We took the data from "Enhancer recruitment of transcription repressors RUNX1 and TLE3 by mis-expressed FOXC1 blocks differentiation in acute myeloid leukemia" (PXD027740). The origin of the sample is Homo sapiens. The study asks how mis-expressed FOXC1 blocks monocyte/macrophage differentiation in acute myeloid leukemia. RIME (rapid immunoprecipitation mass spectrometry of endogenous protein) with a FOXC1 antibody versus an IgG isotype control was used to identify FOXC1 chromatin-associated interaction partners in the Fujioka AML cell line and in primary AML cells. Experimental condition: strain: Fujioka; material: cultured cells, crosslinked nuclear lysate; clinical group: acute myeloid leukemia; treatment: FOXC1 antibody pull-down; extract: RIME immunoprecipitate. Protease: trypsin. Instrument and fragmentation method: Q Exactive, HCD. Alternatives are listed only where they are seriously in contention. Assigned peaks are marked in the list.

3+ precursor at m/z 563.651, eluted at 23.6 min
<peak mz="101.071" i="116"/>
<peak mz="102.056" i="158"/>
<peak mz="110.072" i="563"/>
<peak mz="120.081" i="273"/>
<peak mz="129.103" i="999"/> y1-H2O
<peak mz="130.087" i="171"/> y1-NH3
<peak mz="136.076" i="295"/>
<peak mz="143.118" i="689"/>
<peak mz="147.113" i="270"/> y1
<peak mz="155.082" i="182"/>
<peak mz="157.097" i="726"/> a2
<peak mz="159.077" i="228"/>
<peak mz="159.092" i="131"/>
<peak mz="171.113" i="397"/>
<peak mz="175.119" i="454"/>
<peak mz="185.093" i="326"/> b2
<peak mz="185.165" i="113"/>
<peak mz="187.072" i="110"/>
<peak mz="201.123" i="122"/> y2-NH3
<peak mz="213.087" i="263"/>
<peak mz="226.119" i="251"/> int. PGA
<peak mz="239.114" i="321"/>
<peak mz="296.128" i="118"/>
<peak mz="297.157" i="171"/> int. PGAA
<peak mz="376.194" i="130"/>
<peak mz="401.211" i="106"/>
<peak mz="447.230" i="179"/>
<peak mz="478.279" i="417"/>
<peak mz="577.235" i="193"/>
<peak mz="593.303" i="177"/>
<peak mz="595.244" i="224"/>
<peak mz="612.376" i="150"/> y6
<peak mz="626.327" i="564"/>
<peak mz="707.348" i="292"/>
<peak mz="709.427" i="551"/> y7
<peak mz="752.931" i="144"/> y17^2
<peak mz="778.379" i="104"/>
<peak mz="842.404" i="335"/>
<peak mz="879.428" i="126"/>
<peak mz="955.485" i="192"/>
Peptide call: SPPGAAASAAAKPPPLSAK
Confidence: tentative, 60%
Neutral mass: 1687.931 Da